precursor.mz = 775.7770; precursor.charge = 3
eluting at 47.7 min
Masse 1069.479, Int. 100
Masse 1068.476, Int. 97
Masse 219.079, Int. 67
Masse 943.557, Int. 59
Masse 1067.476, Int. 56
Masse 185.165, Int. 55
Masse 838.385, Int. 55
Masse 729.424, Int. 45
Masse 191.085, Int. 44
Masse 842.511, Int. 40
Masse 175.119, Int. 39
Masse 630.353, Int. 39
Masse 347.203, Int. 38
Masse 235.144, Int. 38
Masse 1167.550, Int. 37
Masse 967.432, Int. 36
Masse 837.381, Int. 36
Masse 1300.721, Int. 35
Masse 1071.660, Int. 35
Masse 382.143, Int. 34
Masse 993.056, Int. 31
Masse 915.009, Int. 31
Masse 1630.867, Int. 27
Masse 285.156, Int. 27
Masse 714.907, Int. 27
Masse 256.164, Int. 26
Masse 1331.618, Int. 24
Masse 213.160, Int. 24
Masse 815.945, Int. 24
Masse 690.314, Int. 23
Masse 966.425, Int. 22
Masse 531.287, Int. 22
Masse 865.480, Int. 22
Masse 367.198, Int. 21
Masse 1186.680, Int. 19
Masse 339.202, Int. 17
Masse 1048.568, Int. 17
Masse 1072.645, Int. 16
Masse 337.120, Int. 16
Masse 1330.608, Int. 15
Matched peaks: 943.557 is y8; 185.165 is a2; 729.424 is y6; 842.511 is y7; 175.119 is y1; 630.353 is y5; 1300.721 is y11; 1071.660 is y9; 993.056 is y18(2+); 915.009 is y16(2+); 1630.867 is y14; 285.156 is int(QGV); 714.907 is y12(2+); 256.164 is int(GVV); 213.160 is b2; 815.945 is y14(2+); 531.287 is y4; 865.480 is y15(2+); 1186.680 is y10; 1048.568 is y19-NH3(2+)
Call: VLQGVVVSDKNDKTIVVQVER
Probability correct: 0.99
Modifications: none
Elemental formula: C101H177N29O33
Theoretical neutral mass: 2324.3064 Da
Share of listed intensity explained: 45%
Bonds covered: 15 of 20
Neutral mass: 2324.309 Da
Probably mixed in: SMYVTEFNNDTAR (2+, m/z 774.34): 219.079 is b2; 347.203 is y3; 382.143 is b3; 690.314 is y6; 837.381 is y7; 966.425 is y8; 1067.476 is y9

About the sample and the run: The sample material stems from Hyphomicrobium sp. MC8b. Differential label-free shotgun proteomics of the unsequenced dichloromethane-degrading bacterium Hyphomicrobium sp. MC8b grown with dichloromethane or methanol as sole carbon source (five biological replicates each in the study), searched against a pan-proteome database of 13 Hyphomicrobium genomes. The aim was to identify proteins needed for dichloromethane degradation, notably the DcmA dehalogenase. Sample details: strain: MC8b; material: cells; medium: mineral minimal medium; time: exponential phase; genome: PRJEB40967. Protease: trypsin. The instrument in this experiment was Q Exactive HF.